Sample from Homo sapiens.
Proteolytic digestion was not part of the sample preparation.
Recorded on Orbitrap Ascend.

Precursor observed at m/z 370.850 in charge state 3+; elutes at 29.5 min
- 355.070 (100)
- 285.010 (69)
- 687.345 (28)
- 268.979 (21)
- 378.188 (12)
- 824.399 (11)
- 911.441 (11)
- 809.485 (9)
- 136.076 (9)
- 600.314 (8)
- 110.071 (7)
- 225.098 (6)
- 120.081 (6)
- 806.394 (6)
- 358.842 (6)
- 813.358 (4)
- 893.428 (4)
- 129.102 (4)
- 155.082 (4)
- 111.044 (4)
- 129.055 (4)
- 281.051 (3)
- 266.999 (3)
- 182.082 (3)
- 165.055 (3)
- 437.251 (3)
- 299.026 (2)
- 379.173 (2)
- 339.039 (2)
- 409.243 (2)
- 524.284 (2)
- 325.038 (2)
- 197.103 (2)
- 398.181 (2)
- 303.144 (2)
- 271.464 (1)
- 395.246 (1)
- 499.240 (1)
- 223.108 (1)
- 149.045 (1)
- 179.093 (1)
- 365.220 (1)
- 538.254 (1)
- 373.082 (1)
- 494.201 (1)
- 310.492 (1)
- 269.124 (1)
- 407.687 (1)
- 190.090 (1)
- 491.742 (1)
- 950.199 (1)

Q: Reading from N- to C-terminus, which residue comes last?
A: Tyrosine, i.e. Y.

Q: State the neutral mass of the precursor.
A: It comes to 1109.528 Da, via (m/z − 1.00728) × 3.

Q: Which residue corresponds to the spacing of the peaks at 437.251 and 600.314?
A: The interval measures 163.063 and matches tyrosine (Y), residue mass 163.063.

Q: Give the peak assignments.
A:
mz,ion
110.071,Imm-H
136.076,Imm-Y
182.082,y_1
269.124,b_3-H2O
437.251,y_3
491.742,y_8++
494.201,b_5-NH3
600.314,y_4
687.345,y_5
806.394,y_6-H2O
813.358,b_7-NH3
824.399,y_6
893.428,y_7-H2O
911.441,y_7

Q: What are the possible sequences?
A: QASHSYRVY
Reliability: 99%

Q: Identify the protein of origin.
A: Protein SCO2 homolog, mitochondrial (SCO2, O43819), residues 200 to 208.

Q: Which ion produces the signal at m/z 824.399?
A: The peak at m/z 824.399 is y_6: the last 6 residues (HSYRVY), charge 1+.

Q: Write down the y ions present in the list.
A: y1, y3, y4, y5, y6, y7 and y8.